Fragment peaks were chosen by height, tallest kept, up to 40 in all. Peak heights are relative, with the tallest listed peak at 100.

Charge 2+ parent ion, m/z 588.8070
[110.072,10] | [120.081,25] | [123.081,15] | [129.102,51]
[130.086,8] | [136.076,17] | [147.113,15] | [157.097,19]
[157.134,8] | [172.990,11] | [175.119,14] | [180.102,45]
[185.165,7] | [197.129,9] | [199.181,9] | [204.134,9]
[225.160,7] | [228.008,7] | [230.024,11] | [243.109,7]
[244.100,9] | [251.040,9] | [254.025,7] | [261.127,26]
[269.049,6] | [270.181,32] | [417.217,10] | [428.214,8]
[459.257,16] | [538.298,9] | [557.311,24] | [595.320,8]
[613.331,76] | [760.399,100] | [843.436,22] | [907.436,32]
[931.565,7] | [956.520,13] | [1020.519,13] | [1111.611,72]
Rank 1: GVLM[+15.9949]FGPPGTGK [0.99]
Modifications: oxidation on M4
Molecular formula: C53H85N13O15S
Precursor mass error: -1.2 ppm
Share of listed intensity explained: 63%
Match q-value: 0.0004
Neutral mass: 1175.599 Da
Assigned peaks:
- 147.113: y1
- 204.134: y2
- 459.257: y5
- 613.331: y7
- 760.399: y8
- 907.436: y9
- 1020.519: y10
- 157.097: b2
- 270.181: b3
- 417.217: b4
- 130.086: y1-NH3
- 538.298: y6-H2O
- 595.320: y7-H2O
- 843.436: y9-CH4SO
- 956.520: y10-CH4SO
- 557.311: b6-CH4SO
- 129.102: a2
- 261.127: int LM[+15.9949]
- 120.081: immonium F

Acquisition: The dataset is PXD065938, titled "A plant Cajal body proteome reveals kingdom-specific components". Organism of origin: Nicotiana benthamiana. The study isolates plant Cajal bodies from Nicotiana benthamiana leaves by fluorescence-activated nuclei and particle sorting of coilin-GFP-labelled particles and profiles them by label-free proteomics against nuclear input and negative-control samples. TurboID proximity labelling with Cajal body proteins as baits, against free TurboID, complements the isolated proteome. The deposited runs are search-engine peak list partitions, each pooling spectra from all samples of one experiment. Conditions of this sample: material: leaf; extract: streptavidin-enriched biotinylated proteins; treatment: biotin labelling; method: Q Exactive HF, top7; pooled peak list. Protease used: trypsin. Processing: isotope clusters collapsed and converted to charge 1; other peaks left as measured.